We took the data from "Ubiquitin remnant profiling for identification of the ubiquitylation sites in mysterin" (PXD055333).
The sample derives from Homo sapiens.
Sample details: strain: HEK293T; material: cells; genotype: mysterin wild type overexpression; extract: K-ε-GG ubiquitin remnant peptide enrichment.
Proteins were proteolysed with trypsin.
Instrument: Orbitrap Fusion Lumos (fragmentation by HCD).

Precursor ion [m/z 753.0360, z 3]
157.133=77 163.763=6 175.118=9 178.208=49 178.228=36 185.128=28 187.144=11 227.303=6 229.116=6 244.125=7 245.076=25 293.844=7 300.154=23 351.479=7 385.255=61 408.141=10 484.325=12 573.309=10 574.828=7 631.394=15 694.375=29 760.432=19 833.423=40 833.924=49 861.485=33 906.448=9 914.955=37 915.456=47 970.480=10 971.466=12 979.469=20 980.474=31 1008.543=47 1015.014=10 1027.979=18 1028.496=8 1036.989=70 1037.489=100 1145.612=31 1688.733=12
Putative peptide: ALDEYYDK(+114.04)HFTEFVPLR
Certainty: secure, 99%
Other possibilities: none found
Modifications: a diglycine remnant of ubiquitin on K8
Molecular formula: C105H149N25O31
Error: +0.5 ppm
Species: Homo sapiens
Peak annotations:
175.12,y(1)
385.26,y(3)
484.33,y(4)
631.39,y(5)
760.43,y(6)
861.49,y(7)
1008.54,y(8)
1145.61,y(9)
573.31,y(9)(2+)
694.38,y(10)(2+)
833.42,y(12)(2+)
914.96,y(13)(2+)
979.47,y(14)(2+)
1036.99,y(15)(2+)
185.13,b(2)
300.15,b(3)
906.45,y(13)-17(2+)
970.48,y(14)-18(2+)
1027.98,y(15)-18(2+)
157.13,a(2)
229.12,LD internal
245.08,DE internal
408.14,DEY internal
833.92,y(12)(2+) iso1
915.46,y(13)(2+) iso1
1037.49,y(15)(2+) iso1